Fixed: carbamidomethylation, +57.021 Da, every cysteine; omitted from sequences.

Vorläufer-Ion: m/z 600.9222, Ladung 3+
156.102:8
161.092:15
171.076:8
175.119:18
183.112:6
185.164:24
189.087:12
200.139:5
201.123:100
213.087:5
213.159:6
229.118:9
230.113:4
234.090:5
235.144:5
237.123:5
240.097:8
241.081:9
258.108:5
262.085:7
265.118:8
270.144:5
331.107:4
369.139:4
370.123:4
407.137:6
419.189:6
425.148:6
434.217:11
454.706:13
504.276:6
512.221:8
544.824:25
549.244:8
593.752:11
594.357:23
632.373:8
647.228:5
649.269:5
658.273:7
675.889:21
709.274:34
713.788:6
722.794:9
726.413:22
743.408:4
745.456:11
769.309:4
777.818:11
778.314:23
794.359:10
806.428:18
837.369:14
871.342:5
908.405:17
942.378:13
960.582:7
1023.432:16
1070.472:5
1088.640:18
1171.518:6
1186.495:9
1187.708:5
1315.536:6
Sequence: DIQQ[+0.9840]EYDAKCDQMR 90%; or DIQ[+0.9840]QEYDAKCDQMR 5%
Too few site-determining ions to place the modification firmly.
Mods: deamidation on Q4; Elemental formula: C72H113N21O29S2; Theoretical neutral mass: 1799.7454 Da; Error: -0.4 ppm; Cleavages seen: 11 of 13; Neutral mass: 1799.745 Da; Order not shown by the fragments: D1-I2, Q12-M13
Marked peaks (first sequence): 201.123 -> a(2); 709.274 -> y(5); 175.119 -> y(1); 908.405 -> y(7); 1023.432 -> y(8); 837.369 -> y(6); 454.706 -> y(7) 2+; 434.217 -> y(3); 777.818 -> y(12)-H2O 2+; 593.752 -> y(9) 2+; 1186.495 -> y(9); 229.118 -> b(2); 722.794 -> y(11) 2+; 549.244 -> y(4); 512.221 -> y(8) 2+; 658.273 -> y(10) 2+; 1315.536 -> y(10); 713.788 -> y(11)-H2O 2+; 419.189 -> y(6) 2+; 258.108 -> int(QQ[+0.9840]); 200.139 -> int(AK); 649.269 -> y(10)-H2O 2+; 230.113 -> int(QQ[+0.9840]-CO)

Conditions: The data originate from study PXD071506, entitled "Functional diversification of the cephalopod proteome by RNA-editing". The study covers Homo sapiens and Doryteuthis pealeii. Peptides were generated by digestion with trypsin. Precursors were fragmented using HCD; instrument: Orbitrap Exploris 480.